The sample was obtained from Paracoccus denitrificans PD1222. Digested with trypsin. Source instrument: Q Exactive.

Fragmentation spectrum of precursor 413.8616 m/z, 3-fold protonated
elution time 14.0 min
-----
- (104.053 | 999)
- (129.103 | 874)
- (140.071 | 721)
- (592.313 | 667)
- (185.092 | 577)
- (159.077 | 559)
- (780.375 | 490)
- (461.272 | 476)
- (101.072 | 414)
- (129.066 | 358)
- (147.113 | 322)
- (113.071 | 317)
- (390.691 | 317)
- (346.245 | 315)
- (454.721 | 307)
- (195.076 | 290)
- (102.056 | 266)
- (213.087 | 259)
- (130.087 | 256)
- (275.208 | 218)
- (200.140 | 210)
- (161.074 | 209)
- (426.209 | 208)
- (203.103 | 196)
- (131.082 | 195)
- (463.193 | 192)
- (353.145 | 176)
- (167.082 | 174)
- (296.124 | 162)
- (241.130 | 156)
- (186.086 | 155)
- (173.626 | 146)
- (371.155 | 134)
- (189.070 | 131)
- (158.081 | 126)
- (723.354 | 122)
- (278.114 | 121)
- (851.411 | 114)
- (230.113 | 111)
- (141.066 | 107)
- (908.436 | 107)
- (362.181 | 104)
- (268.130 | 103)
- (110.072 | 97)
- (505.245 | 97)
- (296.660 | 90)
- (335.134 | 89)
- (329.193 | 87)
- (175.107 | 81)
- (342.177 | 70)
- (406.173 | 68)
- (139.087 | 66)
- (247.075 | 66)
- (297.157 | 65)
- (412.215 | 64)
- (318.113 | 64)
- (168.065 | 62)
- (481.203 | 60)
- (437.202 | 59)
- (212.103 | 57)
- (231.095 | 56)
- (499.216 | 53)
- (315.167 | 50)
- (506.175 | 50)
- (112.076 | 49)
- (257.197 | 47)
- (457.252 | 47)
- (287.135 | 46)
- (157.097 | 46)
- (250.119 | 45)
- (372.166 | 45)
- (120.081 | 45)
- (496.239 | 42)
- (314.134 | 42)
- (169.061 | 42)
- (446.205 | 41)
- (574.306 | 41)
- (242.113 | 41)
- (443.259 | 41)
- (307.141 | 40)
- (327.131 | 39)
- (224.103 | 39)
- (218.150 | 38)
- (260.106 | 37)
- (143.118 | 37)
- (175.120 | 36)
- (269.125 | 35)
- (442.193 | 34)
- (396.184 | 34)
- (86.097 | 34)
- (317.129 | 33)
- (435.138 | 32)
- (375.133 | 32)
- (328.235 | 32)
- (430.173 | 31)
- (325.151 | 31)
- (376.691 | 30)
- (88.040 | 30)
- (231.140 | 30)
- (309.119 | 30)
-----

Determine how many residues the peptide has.
It has 12 residues.

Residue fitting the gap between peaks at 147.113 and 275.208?
The residue matching the gap of 128.095 is lysine (K), residue mass 128.095.

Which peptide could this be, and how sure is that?
* ETTGAGMMDAKK, confident, 99%

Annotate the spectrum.
88.040 imm D, 101.072 int(GA-CO), 102.056 a1, 104.053 imm M, 129.066 int(GA), 129.103 y1-H2O, 130.087 y1-NH3, 131.082 int(TG-CO), 141.066 int(TG-H2O), 147.113 y1, 159.077 int(TG), 161.074 int(GM-CO), 173.626 y3^2+, 186.086 int(GAG), 189.070 int(GM), 200.140 int(AK), 203.103 a2, 212.103 int(TGA-H2O), 213.087 b2-H2O, 230.113 int(TGA), 231.095 b2, 231.140 y4^2+, 247.075 int(MD), 257.197 y2-H2O, 260.106 int(AGM), 275.208 y2, 287.135 int(TGAG), 296.660 y5^2+, 314.134 b3-H2O, 315.167 int(DAK), 317.129 int(GAGM), 318.113 int(MDA), 328.235 y3-H2O, 346.245 y3, 362.181 y6^2+, 371.155 b4-H2O, 390.691 y7^2+, 426.209 y8^2+, 435.138 int(GMMD), 442.193 b5-H2O, 443.259 y4-H2O, 446.205 y9-NH3^2+, 454.721 y9^2+, 461.272 y4, 496.239 y10-H2O^2+, 499.216 b6-H2O, 505.245 y10^2+, 574.306 y5-H2O, 592.313 y5, 723.354 y6, 780.375 y7, 851.411 y8, 908.436 y9

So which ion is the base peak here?
At m/z 104.053: imm M, corresponding to the immonium ion of methionine.

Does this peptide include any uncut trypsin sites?
n = 1; after K11.